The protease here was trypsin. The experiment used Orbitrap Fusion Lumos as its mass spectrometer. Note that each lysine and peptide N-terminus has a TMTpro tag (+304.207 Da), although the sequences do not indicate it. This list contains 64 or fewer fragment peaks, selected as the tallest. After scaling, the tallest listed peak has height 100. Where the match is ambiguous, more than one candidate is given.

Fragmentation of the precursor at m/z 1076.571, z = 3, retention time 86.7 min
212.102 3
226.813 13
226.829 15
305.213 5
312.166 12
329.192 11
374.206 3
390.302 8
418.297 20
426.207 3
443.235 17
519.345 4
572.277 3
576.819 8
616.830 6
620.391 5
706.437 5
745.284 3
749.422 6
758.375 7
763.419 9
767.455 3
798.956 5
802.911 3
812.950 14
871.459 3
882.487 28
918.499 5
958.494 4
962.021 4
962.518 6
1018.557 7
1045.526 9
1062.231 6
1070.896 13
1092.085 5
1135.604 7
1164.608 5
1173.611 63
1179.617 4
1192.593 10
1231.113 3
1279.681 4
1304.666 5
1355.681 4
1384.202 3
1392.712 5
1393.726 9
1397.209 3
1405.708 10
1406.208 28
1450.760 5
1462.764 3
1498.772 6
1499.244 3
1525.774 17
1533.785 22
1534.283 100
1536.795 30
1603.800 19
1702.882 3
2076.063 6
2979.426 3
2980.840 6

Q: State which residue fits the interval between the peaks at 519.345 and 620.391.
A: A residue mass of 101.048, that of threonine (T), matches the observed gap of 101.046.

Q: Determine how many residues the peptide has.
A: Peptide length = 26 residues.

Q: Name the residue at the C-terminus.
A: The residue is arginine (R).

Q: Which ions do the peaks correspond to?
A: 329.19 [y3 +PGR], 443.24 [y4 +N], 572.28 [y5 +E], 758.38 [y7 +SV], 871.46 [y8 +I], 958.49 [y9 +S], 1045.53 [y10 +S], 1192.59 [y11 +F], 1392.71 [y13 +SL], 1603.80 [y15 +PN], 1702.88 [y16 +V], 2076.06 [y19 +PLY], 1173.61 [y21^2+ +NR], 1231.11 [y22^2+ +D], 1304.67 [y23^2+ +F], 1405.71 [y25^2+ +TT], 418.30 [b1 +I], 519.35 [b2 +T], 620.39 [b3 +T], 767.46 [b4 +F], 882.49 [b5 +D], 576.82 [b7^2+ +NR], 763.42 [b10^2+ +PLY], 812.95 [b11^2+ +V], 918.50 [b13^2+ +PN], 962.02 [b14^2+ +S], 1018.56 [b15^2+ +L], 1092.09 [b16^2+ +F], 1135.60 [b17^2+ +S], 1498.77 [b24^2+], 312.17 [y3-17], 426.21 [y4-17], 1164.61 [y21-18^2+], 616.83 [b8-17^2+], 390.30 [a1], 1070.90 [p-17^3+], 212.10 [internal PN], 374.21 [internal PLY], 305.21 [intact tag], 962.52 [b14^2+ iso1], 1406.21 [y25^2+ iso1]

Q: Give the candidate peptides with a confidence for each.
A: ITTFDNRPLYVPNSLFSSISVENPGR (99%)